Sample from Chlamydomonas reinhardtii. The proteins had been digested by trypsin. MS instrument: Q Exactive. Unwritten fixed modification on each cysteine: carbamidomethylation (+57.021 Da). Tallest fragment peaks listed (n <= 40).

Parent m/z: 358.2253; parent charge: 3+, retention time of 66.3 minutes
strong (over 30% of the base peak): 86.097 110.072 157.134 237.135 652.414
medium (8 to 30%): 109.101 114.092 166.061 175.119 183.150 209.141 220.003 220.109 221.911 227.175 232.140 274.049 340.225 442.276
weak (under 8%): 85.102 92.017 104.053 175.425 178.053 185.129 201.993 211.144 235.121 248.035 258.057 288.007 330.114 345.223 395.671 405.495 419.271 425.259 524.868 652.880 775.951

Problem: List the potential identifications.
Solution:
* AIVHPLPLGR: near certain

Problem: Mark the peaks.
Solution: 86.097 -> imm. L/I, 110.072 -> imm. H, 157.134 -> a2, 175.119 -> y1, 183.150 -> int PL-CO, 185.129 -> b2, 209.141 -> int VH-CO, 211.144 -> int PL, 232.140 -> y2, 235.121 -> int HP, 237.135 -> int VH, 345.223 -> y3, 442.276 -> y4, 652.414 -> y6

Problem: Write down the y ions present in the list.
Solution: y1, y2, y3, y4 and y6.

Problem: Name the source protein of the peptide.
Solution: Uncharacterized protein (CHLRE_14g614950v5, A0A2K3CXL0), residues 139 to 148.